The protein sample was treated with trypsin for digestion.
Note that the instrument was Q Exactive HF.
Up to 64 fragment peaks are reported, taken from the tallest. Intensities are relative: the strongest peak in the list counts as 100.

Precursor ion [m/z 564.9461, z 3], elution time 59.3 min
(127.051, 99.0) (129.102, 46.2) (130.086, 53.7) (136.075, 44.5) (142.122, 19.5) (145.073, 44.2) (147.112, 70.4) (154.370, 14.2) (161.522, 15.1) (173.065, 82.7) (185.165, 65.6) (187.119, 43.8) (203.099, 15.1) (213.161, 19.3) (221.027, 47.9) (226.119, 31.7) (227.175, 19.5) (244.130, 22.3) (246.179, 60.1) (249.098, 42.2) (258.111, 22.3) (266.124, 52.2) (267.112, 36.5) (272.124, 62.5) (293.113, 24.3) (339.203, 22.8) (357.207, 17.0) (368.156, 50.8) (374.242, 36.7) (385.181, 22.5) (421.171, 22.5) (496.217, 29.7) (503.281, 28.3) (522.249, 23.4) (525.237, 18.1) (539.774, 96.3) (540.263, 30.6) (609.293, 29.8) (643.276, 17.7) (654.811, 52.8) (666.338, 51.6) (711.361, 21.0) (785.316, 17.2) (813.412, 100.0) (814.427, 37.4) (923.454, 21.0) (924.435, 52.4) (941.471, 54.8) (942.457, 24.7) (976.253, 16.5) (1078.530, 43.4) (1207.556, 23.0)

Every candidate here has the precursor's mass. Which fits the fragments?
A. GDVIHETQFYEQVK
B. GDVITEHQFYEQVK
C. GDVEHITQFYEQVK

Answer: B, GDVITEHQFYEQVK. Per candidate, the matched b and y ions number 10 for A, 13 for B and 9 for C.

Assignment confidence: 99%
Assignments:
- y1, 147.11
- y2, 246.18
- y3, 374.24
- y4, 503.28
- y5, 666.34
- y6, 813.41
- y7, 941.47
- y8, 1078.53
- y8++, 539.77
- y9, 1207.56
- y10++, 654.81
- y11++, 711.36
- b3, 272.12
- y1-H2O, 129.10
- y1-NH3, 130.09
- y3-NH3, 357.21
- y7-H2O, 923.45
- y7-NH3, 924.44
- a3, 244.13
- int. VI-CO, 185.17
- int. VI, 213.16
- int. HQ, 266.12
- int. YE, 293.11
- int. TEH, 368.16
- int. YEQ, 421.17
- int. TEHQ, 496.22
- imm(Y), 136.08